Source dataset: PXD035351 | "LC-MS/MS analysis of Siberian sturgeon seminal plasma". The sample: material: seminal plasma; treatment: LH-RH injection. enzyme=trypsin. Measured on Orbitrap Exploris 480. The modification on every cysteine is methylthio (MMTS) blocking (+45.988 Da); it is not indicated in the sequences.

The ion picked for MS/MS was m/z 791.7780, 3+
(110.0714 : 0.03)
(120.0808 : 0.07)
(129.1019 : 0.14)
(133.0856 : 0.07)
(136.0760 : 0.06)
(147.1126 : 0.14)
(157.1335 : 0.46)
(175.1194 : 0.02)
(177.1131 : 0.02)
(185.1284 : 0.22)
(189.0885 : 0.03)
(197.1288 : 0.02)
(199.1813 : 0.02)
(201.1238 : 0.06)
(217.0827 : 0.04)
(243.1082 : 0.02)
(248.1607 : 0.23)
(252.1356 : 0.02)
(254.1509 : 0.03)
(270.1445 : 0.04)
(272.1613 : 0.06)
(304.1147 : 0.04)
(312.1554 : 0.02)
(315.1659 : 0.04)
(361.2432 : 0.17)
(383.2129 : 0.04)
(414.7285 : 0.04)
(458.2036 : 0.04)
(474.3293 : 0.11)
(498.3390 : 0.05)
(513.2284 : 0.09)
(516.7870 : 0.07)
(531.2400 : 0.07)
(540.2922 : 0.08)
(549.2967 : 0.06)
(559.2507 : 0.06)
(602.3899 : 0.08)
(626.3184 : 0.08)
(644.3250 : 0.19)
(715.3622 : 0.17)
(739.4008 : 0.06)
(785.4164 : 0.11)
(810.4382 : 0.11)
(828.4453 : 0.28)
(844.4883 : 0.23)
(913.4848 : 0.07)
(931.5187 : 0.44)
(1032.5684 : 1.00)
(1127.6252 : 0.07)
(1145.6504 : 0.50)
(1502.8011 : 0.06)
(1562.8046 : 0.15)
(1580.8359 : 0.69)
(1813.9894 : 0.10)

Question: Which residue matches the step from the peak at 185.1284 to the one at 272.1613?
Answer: They sit 87.0329 apart, and that matches serine (S) (residue mass 87.0320).

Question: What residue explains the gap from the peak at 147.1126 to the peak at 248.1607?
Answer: The gap comes to 101.0481. The residue that fits is threonine (T), residue mass 101.0477.

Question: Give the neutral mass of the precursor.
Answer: It is 2372.312 Da, since (m/z − 1.00728) × 3 gives that value.

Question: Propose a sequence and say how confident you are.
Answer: AISESGVAILSSLITSNQQIITK
Assignment confidence: 99%
Alternatives: none close

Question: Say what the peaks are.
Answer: 1032.5684 y9, 1145.6504 y10, 157.1335 a2, 931.5187 y8, 828.4453 b9, 844.4883 y7, 248.1607 y2, 185.1284 b2, 644.3250 b7, 715.3622 b8, 361.2432 y3, 147.1126 y1, 129.1019 y1-H2O, 474.3293 y4, 810.4382 b9-H2O, 626.3184 b7-H2O, 602.3899 y5, 516.7870 y9++, 201.1238 internal IS, 272.1613 b3, 315.1659 internal SGVA, 217.0827 internal SE, 304.1147 internal SES, 189.0885 internal TS, 254.1509 b3-H2O, 243.1082 internal NQ

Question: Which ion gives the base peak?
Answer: The peak at m/z 1032.5684 is the ion y9, which here means the last 9 residues (TSNQQIITK), charge 1+.

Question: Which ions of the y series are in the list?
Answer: y1, y2, y3, y4, y5, y7, y8, y9 and y10.

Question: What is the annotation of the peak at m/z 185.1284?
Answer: The annotation at m/z 185.1284 is b2, which stands for the first 2 residues (AI), charge 1+.

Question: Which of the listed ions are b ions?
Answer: b2, b3, b7, b8 and b9.